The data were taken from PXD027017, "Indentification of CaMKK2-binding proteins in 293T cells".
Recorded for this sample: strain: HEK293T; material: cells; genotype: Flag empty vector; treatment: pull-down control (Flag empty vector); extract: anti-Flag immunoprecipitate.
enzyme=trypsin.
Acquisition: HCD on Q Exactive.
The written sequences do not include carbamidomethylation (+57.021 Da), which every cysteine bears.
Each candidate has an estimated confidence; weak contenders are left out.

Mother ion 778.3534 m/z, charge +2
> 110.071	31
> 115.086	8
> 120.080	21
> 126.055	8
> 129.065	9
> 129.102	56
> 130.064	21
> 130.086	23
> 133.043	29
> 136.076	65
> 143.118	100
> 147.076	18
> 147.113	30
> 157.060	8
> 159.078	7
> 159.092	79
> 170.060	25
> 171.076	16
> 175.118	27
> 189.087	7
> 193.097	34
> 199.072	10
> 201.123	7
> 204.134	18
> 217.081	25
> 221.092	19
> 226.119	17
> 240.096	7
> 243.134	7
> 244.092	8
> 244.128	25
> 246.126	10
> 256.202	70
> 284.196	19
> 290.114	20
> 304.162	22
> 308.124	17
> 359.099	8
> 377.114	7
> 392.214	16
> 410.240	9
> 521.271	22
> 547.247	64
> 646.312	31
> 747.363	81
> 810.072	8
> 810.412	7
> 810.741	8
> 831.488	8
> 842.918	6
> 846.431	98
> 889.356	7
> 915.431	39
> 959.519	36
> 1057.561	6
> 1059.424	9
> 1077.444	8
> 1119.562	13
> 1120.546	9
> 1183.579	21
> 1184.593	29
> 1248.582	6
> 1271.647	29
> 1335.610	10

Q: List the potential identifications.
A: {"GYSECIVTVGGEER": "99%"}

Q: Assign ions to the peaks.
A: [(133.043, "immonium C(cam)"), (136.076, "immonium Y"), (175.118, "y(1)"), (193.097, "a(2)"), (221.092, "b(2)"), (244.092, "int(GGE)"), (290.114, "b(3)-H2O"), (304.162, "y(2)"), (308.124, "b(3)"), (359.099, "int(SEC-H2O)"), (377.114, "int(SEC)"), (547.247, "y(5)"), (646.312, "y(6)"), (747.363, "y(7)"), (846.431, "y(8)"), (959.519, "y(9)"), (1248.582, "y(11)"), (1335.610, "y(12)")]

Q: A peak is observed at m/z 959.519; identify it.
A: m/z 959.519 is assigned as y(9), that is, the last 9 residues (IVTVGGEER), charge 1+.